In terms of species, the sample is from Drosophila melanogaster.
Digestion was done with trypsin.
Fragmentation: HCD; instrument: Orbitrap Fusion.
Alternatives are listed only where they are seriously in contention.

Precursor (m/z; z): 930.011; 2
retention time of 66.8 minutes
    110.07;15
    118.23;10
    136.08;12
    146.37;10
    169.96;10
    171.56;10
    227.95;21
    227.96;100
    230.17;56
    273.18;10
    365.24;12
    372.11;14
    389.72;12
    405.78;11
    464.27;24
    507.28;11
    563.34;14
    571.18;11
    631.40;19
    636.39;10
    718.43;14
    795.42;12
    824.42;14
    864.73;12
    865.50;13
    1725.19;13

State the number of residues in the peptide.
Number of residues: 13.

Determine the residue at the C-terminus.
Lysine (K)

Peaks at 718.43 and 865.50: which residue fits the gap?
The match is phenylalanine (F): gap 147.07, residue mass 147.07.

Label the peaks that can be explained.
Imm-Y (136.08); whole tag (230.17); a1 (365.24); b2 (464.27); b3 (563.34); y4 (631.40); y5 (718.43); b5 (824.42); y6 (865.50)

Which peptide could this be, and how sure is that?
(+229.16)-YAVTC(+57.02)VAFSPTGK(+229.16) (prob. 99%)